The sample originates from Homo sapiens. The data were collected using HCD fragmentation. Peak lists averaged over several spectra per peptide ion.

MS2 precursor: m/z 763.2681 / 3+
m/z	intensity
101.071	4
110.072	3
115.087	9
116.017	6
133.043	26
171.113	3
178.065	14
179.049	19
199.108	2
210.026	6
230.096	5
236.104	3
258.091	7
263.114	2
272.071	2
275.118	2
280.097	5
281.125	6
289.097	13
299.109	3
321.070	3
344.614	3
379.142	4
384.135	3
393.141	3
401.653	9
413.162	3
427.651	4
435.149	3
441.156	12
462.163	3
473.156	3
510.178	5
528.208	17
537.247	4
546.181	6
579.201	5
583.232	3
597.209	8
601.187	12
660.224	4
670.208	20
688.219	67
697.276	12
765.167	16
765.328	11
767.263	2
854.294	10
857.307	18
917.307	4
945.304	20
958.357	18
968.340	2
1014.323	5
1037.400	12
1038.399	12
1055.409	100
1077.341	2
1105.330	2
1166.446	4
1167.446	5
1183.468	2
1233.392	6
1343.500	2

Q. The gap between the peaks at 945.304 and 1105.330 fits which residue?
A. The residue matching the gap of 160.026 is cysteine (C) with carbamidomethylation, residue mass 160.031.

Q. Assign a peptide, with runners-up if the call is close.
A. [Acetyl]-THC[Carbamidomethyl]C[Carbamidomethyl]SPC[Carbamidomethyl]C[Carbamidomethyl]QPTC[Carbamidomethyl]C[Carbamidomethyl]RTTC[Carbamidomethyl] [secure, 99%]

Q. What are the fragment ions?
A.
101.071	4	immonium Q
110.072	3	immonium H
115.087	9	?
116.017	6	?
133.043	26	immonium C(cam)
171.113	3	int. PT-CO
178.065	14	?
179.049	19	y1
199.108	2	int. PT
210.026	6	?
230.096	5	int. PC[Carbamidomethyl]-CO
236.104	3	?
258.091	7	int. PC[Carbamidomethyl]
263.114	2	b2-H2O
272.071	2	?
275.118	2	?
280.097	5	y2
281.125	6	b2
289.097	13	int. C[Carbamidomethyl]Q
299.109	3	?
321.070	3	int. C[Carbamidomethyl]C[Carbamidomethyl]
344.614	3	b5 2+
379.142	4	?
384.135	3	b6-H2O 2+
393.141	3	b6 2+
401.653	9	?
413.162	3	a3
427.651	4	?
435.149	3	?
441.156	12	b3
462.163	3	?
473.156	3	b7 2+
510.178	5	?
528.208	17	y8 2+
537.247	4	y4
546.181	6	int. PC[Carbamidomethyl]C[Carbamidomethyl]Q
579.201	5	?
583.232	3	y9-H2O 2+
597.209	8	?
601.187	12	b4
660.224	4	a5
670.208	20	b5-H2O
688.219	67	b5
697.276	12	y5
765.167	16	?
765.328	11	?
767.263	2	b6-H2O
854.294	10	?
857.307	18	y6
917.307	4	a7
945.304	20	b7
958.357	18	y7
968.340	2	?
1014.323	5	?
1037.400	12	y8-H2O
1038.399	12	y8-H2O isotope
1055.409	100	y8
1077.341	2	a8
1105.330	2	b8
1166.446	4	y9-NH3
1167.446	5	y9-NH3 isotope
1183.468	2	y9
1233.392	6	b9
1343.500	2	y10

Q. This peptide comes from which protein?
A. Keratin-associated protein 9-3 (KRTAP9-3, Q9BYQ3), residues 2 to 18; the same sequence is also encoded elsewhere (other genes: 6).